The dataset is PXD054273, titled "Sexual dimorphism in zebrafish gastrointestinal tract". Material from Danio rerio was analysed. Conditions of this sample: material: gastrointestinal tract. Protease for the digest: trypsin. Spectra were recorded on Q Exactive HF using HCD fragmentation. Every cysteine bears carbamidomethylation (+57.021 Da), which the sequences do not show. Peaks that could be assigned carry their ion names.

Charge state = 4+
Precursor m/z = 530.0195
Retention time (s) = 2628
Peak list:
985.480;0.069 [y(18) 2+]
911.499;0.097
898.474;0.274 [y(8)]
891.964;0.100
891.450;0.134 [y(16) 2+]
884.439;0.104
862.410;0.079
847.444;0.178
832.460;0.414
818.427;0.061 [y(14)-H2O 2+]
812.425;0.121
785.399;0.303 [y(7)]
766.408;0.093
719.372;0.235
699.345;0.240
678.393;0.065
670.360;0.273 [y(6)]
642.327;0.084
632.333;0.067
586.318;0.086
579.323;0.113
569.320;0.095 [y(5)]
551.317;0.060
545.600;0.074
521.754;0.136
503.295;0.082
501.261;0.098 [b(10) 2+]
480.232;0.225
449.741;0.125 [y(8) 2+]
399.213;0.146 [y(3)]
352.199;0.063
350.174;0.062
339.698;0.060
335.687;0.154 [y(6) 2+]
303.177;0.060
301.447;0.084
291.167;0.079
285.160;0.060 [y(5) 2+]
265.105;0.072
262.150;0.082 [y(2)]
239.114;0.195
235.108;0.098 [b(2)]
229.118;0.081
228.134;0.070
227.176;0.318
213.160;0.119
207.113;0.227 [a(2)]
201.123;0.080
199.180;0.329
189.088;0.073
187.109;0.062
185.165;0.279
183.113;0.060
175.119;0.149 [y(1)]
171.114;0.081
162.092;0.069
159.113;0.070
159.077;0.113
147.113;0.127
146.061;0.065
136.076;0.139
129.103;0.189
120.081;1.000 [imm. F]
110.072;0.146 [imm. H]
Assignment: FSTGANRPGIW(+31.99)IDTGIHSR (toss-up, 45%); or FSTGANRPGIW(+31.99)IDTGLHSR (toss-up, 45%)
The sequence fits with Ile and with Leu.
Observed mass: 2116.049 Da